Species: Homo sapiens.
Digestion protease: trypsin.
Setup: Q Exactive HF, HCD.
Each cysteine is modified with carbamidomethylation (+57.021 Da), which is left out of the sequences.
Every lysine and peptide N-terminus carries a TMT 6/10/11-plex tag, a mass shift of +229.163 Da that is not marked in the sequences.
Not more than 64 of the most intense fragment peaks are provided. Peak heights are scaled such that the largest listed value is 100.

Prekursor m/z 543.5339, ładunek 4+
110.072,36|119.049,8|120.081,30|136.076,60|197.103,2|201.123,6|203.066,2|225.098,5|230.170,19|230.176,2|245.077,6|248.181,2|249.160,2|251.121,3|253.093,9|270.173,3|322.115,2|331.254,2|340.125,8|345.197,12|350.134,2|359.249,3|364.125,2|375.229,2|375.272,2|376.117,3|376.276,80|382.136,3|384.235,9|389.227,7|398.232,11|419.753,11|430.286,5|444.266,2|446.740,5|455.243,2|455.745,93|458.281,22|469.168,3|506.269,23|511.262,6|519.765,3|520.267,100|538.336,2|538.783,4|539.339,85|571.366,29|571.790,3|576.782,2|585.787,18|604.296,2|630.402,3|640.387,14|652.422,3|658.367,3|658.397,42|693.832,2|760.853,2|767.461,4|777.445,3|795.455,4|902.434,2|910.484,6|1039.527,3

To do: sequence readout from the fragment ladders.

Precursor m/z 543.5339, charge 4+, neutral mass 2170.106 Da.

y series | from C-terminus | start H2O + H+ (19.018):
y1 376.276: +357.258 = K(+229.16)
y2 539.339: +163.063 = Y
y3 652.422: +113.083 = L/I
Remaining mass between the last y ion and MH+: 1518.69 = an unresolved gap

In the b series, reading runs from the N-terminus and begins at a proton (1.007):
b1 345.197: +344.190 = D with the terminal +229.16
b2 458.281: +113.084 = L/I
b3 571.366: +113.085 = L/I
b4 658.397: +87.031 = S
b5 795.455: +137.058 = H
b6 910.484: +115.029 = D
b7 1039.527: +129.043 = E

b 1039.527 plus y 652.422 differs from the neutral mass plus two protons by 480.17 = an unresolved gap

So far the sequence reads DLLSHDE(480.17 Da)LYK, with masses in place of the unread parts. Mass does not tell L from I, so L stands for either.

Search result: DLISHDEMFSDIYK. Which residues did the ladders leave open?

480.17 = MFSD (calculated 480.168)
The whole peptide comes to 2170.102 Da, against 2170.106 measured.

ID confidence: almost certain
Ions assigned:
m/z 110.072: imm(H)
m/z 120.081: imm(F)
m/z 136.076: imm(Y)
m/z 197.103: int. SH-CO
m/z 201.123: int. IS
m/z 203.066: int. SD
m/z 225.098: int. SH
m/z 230.170: cleaved tag
m/z 245.077: int. DE
m/z 253.093: int. HD
m/z 270.173: y2(2+)
m/z 322.115: int. SHD-H2O
m/z 340.125: int. SHD
m/z 345.197: b1
m/z 350.134: int. FSD
m/z 359.249: y1-NH3
m/z 364.125: int. HDE-H2O
m/z 376.117: int. DEM
m/z 376.276: y1
m/z 382.136: int. HDE
m/z 389.227: b5-H2O(2+)
m/z 398.232: b5(2+)
m/z 430.286: a2
m/z 446.740: b6-H2O(2+)
m/z 455.745: b6(2+)
m/z 458.281: b2
m/z 469.168: int. SHDE
m/z 511.262: b7-H2O(2+)
m/z 520.267: b7(2+)
m/z 539.339: y2
m/z 571.366: b3
m/z 576.782: b8-H2O(2+)
m/z 585.787: b8(2+)
m/z 630.402: a4
m/z 640.387: b4-H2O
m/z 652.422: y3
m/z 658.397: b4
m/z 693.832: b10-H2O(2+)
m/z 767.461: a5
m/z 777.445: b5-H2O
m/z 795.455: b5
m/z 910.484: b6
m/z 1039.527: b7